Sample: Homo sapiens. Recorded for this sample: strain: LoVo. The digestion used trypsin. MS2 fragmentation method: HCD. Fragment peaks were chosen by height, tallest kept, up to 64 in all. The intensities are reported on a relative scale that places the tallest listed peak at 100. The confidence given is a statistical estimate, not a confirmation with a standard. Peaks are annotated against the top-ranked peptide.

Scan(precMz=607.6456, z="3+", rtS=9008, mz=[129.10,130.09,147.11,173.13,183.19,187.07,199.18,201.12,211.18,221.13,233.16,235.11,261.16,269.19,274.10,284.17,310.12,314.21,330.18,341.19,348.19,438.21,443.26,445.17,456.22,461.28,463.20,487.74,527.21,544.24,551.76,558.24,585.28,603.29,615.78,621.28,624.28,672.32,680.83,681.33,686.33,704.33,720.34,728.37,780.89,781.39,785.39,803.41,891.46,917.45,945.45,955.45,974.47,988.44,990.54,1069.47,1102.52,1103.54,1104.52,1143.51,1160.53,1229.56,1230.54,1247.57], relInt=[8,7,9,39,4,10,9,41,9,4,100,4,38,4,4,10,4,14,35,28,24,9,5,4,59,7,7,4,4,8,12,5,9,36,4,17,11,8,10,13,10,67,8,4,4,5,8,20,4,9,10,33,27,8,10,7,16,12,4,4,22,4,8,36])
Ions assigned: 129.10 y1-H2O; 130.09 y1-NH3; 147.11 y1; 173.13 SL-CO internal; 187.07 GE internal; 201.12 SL internal; 233.16 a2; 235.11 FS internal; 261.16 b2; 274.10 SGE internal; 284.17 y2; 310.12 N[+0.9840]GH internal; 314.21 SLL internal; 330.18 b3-H2O; 341.19 y3; 348.19 b3; 438.21 y4-H2O; 443.26 b4-H2O; 456.22 y4; 461.28 b4; 487.74 y9++; 603.29 y5; 615.78 y12-NH3++; 624.28 y12++; 672.32 y13-NH3++; 680.83 y13++; 681.33 y13++ isotope; 686.33 y6-H2O; 704.33 y6; 728.37 y14-H2O++; 780.89 y15++; 781.39 y15++ isotope; 785.39 y7-H2O; 803.41 y7; 917.45 y8; 974.47 y9; 1143.51 y11-NH3; 1160.53 y11; 1229.56 y12-H2O; 1230.54 y12-NH3; 1247.57 y12
Top candidate: IFSLLSGEGNVTFN[+0.9840]GHK - 0.99
Mods: deamidation on N14
Mass error: +2.5 ppm
Bond coverage: 14 of 16
From protein: WD repeat-containing protein 3 (WDR3, Q9UNX4)
Protein positions: 91-107
Neutral mass: 1819.915 Da
Stretches of unproven order: I1-F2, G7-E8